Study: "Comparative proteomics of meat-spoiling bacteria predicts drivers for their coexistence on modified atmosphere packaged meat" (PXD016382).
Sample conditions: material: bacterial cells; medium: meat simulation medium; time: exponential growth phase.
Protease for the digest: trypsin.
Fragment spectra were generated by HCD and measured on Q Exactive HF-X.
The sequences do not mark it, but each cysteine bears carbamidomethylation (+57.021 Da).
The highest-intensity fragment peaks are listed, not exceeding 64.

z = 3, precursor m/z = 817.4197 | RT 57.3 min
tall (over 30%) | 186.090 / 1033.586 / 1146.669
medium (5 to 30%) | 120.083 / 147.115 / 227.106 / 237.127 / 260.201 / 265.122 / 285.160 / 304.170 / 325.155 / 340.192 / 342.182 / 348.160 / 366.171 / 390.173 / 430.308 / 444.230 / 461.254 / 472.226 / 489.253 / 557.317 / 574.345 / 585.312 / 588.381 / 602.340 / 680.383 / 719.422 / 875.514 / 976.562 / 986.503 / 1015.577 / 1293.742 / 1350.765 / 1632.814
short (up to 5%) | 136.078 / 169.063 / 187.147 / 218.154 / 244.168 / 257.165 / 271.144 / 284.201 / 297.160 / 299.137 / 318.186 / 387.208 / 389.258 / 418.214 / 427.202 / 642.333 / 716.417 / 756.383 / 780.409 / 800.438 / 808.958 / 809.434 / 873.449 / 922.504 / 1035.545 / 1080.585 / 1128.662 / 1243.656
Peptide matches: {"TYTLPELPYEYSALEPHIDAK": "99%"}
Error: +13.0 ppm
Backbone bonds with an ion: 12 of 20
Measured neutral mass: 2449.237 Da
Ions assigned:
mz,ion
136.078,Y immonium
147.115,y1
218.154,y2
237.127,a2
265.122,b2
348.160,b3-H2O
366.171,b3
680.383,y6
800.438,b7-H2O
809.434,y7
873.449,y15 2+
922.504,y8
986.503,y17 2+
1080.585,y10
1243.656,y11
1632.814,y14